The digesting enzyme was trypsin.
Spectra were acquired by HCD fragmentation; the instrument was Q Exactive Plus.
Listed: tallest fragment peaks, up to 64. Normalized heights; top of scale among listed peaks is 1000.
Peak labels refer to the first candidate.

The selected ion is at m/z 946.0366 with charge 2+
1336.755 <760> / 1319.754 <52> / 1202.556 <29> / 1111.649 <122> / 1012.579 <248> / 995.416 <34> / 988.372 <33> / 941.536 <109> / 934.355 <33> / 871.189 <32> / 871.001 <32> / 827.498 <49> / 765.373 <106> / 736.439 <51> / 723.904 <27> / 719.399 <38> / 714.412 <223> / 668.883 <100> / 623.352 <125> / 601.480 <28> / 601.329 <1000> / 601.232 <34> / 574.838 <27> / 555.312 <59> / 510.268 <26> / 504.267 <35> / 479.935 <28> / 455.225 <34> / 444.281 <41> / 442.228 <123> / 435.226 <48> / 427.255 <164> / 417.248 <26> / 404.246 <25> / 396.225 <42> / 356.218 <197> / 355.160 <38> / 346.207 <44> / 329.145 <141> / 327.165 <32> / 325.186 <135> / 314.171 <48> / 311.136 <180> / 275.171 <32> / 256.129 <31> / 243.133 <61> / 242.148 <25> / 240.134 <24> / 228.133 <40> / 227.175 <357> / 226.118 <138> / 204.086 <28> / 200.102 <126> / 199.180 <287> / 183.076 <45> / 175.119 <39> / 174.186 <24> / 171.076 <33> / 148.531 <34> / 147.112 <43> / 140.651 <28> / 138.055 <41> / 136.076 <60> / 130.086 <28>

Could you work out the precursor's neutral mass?
First m/z − 1.00728, then × 2: 1890.059 Da.

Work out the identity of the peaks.
147.112: y(1) | 275.171: y(2) | 346.207: y(3) | 417.248: y(4) | 601.329: y(6) | 714.412: y(7) | 827.498: y(8) | 941.536: y(9) | 1012.579: y(10) | 1111.649: y(11) | 1336.755: y(13) | 668.883: y(13)++ | 227.175: b(2) | 356.218: b(3) | 427.255: b(4) | 555.312: b(5) | 130.086: y(1)-NH3 | 723.904: y(14)-H2O++ | 199.180: a(2) | 200.102: internal AQ | 226.118: internal QP | 228.133: internal QV | 243.133: internal LE | 256.129: internal PSA | 311.136: internal EAQ-H2O | 314.171: internal LEA | 325.186: internal PQV | 327.165: internal PSAA | 329.145: internal EAQ | 396.225: internal PQVA | 442.228: internal LEAQ | 455.225: internal PSAAQ | 510.268: internal PQVAN | 623.352: internal PQVANL

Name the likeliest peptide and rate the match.
#1 LLEAQPQVANLLPSAAQK, very high

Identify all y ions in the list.
y1, y2, y3, y4, y6, y7, y8, y9, y10, y11 and y13.